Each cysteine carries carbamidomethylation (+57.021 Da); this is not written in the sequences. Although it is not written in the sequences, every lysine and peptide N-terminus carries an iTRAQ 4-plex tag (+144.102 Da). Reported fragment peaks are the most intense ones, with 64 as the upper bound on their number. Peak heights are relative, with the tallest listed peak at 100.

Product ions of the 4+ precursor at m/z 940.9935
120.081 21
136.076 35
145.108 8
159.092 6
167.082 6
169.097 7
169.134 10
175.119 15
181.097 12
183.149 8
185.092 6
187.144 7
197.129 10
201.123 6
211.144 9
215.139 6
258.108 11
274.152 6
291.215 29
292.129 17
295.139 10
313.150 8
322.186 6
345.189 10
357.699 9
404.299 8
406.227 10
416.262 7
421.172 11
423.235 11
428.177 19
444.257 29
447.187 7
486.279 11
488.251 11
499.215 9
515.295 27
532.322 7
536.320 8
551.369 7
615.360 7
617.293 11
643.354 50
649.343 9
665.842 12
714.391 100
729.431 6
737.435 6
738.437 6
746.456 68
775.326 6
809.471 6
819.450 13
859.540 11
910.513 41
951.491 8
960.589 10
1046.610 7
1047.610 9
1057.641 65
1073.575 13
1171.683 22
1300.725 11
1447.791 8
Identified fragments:
y1 175.119
y2 322.186
y3 423.235
y4 536.320
y6 746.456
y7 859.540
y8 960.589
y9 1057.641
y10 1171.683
y11 1300.725
y12 1447.791
b1 274.152
b2 345.189
b3 444.257
b4 515.295
b5 643.354
b6 714.391
b8 910.513
b9 1073.575
y6-NH3 729.431
a3 416.262
a5 615.360
PS-H2O internal 167.082
AP internal 169.097
PV-CO internal 169.134
LP-CO internal 183.149
PS internal 185.092
TL-CO internal 187.144
PV internal 197.129
VT internal 201.123
LP internal 211.144
TL internal 215.139
QE internal 258.108
YQ internal 292.129
PSQ-H2O internal 295.139
PSQ internal 313.150
YQE internal 421.172
PSQD internal 428.177
PVYQ internal 488.251
PSQDA internal 499.215
PVYQE internal 617.293
F immonium 120.081
Y immonium 136.076
intact tag 145.108
Best candidate: EAVAQAPVYQEVTLATPSQDAFENPTLPIITFR
Probability: 0.99
Modifications: only the fixed ones
Mass error: -0.9 ppm
Explained intensity: 81%
Bond coverage: 19 of 32
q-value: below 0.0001

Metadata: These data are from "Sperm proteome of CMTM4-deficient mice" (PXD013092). Organism of origin: Mus musculus. The sample: material: sperm; itraq mix: Cmtm4 knockout and wild type. Proteins were cut into peptides with trypsin. The measurements were made on Q Exactive.